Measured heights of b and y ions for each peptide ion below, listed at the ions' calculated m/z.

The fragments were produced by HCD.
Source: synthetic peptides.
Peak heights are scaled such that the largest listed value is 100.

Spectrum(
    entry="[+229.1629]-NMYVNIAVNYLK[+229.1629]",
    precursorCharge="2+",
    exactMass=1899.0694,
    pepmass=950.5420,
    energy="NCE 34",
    Mz=np.array([344.213, 376.276, 475.254, 489.360, 638.317, 652.423, 737.385, 766.466, 851.428, 865.534, 936.572, 964.512, 1035.549, 1049.656, 1134.618, 1163.699, 1248.661, 1262.767, 1411.724, 1425.830, 1524.808, 1556.871]),
    relInt=np.array([42, 100, 54, 32, 60, 20, 47, 58, 59, 35, 56, 50, 42, 15, 31, 36, 12, 23, 15, 14, 8, 10]),
    annotation=["b1", "y1", "b2", "y2", "b3", "y3", "b4", "y4", "b5", "y5", "y6", "b6", "b7", "y7", "b8", "y8", "b9", "y9", "b10", "y10", "b11", "y11"]
)

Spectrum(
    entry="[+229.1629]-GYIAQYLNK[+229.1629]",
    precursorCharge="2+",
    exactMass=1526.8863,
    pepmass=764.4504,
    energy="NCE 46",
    Mz=np.array([287.192, 376.276, 450.255, 490.319, 563.339, 603.403, 634.376, 762.435, 766.466, 925.498]),
    relInt=np.array([73, 21, 100, 12, 48, 8, 38, 28, 6, 3]),
    annotation=["b1", "y1", "b2", "y2", "b3", "y3", "b4", "b5", "y4", "b6"]
)

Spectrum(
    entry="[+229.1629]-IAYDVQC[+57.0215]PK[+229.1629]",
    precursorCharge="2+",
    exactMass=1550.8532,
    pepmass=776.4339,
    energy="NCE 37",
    Mz=np.array([343.254, 376.276, 414.291, 473.328, 577.355, 633.359, 692.382, 761.418, 791.450, 860.486, 919.509, 975.513, 1079.539, 1138.576, 1209.614]),
    relInt=np.array([48, 23, 42, 100, 15, 31, 87, 19, 23, 22, 24, 14, 11, 9, 17]),
    annotation=["b1", "y1", "b2", "y2", "b3", "y3", "b4", "y4", "b5", "y5", "b6", "y6", "b7", "y7", "y8"]
)

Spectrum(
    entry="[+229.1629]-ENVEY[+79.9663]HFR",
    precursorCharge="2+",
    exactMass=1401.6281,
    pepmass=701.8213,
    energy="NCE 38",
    Mz=np.array([175.119, 322.187, 359.213, 459.246, 473.256, 541.231, 572.324, 614.766, 701.367, 831.319, 930.387, 944.396, 1044.430, 1081.455, 1228.524]),
    relInt=np.array([100, 28, 42, 13, 30, 29, 21, 8, 51, 7, 8, 23, 14, 11, 13]),
    annotation=["y1", "y2", "b1", "y3", "b2", "b6++", "b3", "b7++", "b4", "y5", "y6", "b5", "y7", "b6", "b7"]
)